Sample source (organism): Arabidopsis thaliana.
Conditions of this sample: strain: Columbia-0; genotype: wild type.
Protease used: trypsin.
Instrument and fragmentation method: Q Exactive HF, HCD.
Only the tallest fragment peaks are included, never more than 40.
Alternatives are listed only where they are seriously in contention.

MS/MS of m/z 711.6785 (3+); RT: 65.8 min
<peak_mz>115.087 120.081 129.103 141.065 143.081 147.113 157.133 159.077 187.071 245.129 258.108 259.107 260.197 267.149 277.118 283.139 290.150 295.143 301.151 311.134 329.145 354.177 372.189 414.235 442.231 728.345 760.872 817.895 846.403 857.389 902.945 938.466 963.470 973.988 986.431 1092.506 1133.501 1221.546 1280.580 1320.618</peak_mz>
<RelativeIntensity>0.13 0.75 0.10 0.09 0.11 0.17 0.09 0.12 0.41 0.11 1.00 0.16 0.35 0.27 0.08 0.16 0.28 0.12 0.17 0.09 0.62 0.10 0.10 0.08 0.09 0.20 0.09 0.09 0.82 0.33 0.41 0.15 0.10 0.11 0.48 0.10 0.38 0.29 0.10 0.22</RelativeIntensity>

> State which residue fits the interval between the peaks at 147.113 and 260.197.
The interval measures 113.084 and matches leucine or isoleucine (L/I), residue mass 113.084.

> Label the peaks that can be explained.
m/z 147.113: y1+
m/z 260.197: y2+
m/z 963.470: y8+
m/z 1092.506: y9+
m/z 1221.546: y10+
m/z 1320.618: y11+
m/z 760.872: y13++
m/z 817.895: y14++
m/z 846.403: y15++
m/z 902.945: y16++
m/z 938.466: y17++
m/z 973.988: y18++
m/z 187.071: b2+
m/z 258.108: b3+
m/z 329.145: b4+
m/z 442.231: b5+
m/z 129.103: y1-H2O+
m/z 311.134: b4-H2O+
m/z 159.077: a2+
m/z 301.151: a4+
m/z 414.235: a5+
m/z 115.087: internal-AA-CO
m/z 143.081: internal-AA
m/z 372.189: internal-IGNS

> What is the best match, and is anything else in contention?
ADAAIGNSLVEESEEKDDLK - 0.99

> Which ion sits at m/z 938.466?
m/z 938.466 = y17++; the last 17 residues (AIGNSLVEESEEKDDLK), charge 2+.

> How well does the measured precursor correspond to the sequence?
+0.7 ppm, based on a calculated m/z of 711.6780.